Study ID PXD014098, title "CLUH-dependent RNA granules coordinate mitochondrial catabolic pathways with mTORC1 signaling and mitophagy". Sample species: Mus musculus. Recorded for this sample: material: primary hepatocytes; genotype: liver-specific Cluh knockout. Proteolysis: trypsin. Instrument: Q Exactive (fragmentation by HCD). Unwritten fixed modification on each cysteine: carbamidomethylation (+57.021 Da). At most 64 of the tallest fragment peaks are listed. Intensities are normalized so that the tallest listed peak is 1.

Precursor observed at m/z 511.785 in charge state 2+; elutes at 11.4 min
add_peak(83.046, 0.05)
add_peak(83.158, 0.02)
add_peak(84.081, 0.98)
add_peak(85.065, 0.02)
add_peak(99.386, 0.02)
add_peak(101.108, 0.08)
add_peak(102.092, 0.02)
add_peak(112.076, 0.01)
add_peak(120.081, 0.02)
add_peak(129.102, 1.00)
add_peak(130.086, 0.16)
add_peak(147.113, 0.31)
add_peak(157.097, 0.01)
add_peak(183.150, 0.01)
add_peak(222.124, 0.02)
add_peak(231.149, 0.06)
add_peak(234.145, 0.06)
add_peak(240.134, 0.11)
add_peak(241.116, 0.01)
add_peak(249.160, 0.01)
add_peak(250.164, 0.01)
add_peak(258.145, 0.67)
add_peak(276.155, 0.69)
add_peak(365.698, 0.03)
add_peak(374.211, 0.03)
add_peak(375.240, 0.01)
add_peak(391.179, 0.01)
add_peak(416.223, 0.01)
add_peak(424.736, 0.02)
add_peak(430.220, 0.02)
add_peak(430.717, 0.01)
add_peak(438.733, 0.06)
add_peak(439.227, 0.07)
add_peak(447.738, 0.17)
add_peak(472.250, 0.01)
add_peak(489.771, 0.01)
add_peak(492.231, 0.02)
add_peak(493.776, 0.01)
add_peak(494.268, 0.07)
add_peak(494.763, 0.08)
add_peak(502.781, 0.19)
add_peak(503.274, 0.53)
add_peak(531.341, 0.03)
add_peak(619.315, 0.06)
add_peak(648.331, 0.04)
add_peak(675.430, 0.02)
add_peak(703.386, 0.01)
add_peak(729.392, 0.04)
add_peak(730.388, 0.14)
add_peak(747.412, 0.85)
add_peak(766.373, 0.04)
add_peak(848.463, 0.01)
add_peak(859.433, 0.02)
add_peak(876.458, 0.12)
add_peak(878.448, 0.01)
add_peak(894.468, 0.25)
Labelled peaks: {"y1": 147.113, "y2": 276.155, "y3": 391.179, "y4": 492.231, "y5": 648.331, "y7": 894.468, "y7²⁺": 447.738, "b3": 375.240, "b4": 531.341, "b6": 747.412, "b6²⁺": 374.211, "b7": 876.458, "b7²⁺": 438.733, "y1-H2O": 129.102, "y1-NH3": 130.086, "y2-H2O": 258.145, "y7-NH3²⁺": 439.227, "b6-NH3": 730.388, "b6-NH3²⁺": 365.698, "b7-NH3": 859.433, "b7-NH3²⁺": 430.220, "a1": 101.108, "a7": 848.463, "parent-H2O²⁺": 502.781, "parent-NH3²⁺": 503.274, "int VRTD": 472.250, "immonium K-NH3": 84.081, "immonium F": 120.081}
Top hit: KFVRTDEK, 99%
Monoisotopic mass: 1021.5556 Da
Explained intensity: 89%
Protein's organism: Mus musculus
Precursor neutral mass: 1021.555 Da
Stretches of unproven order: F2-V3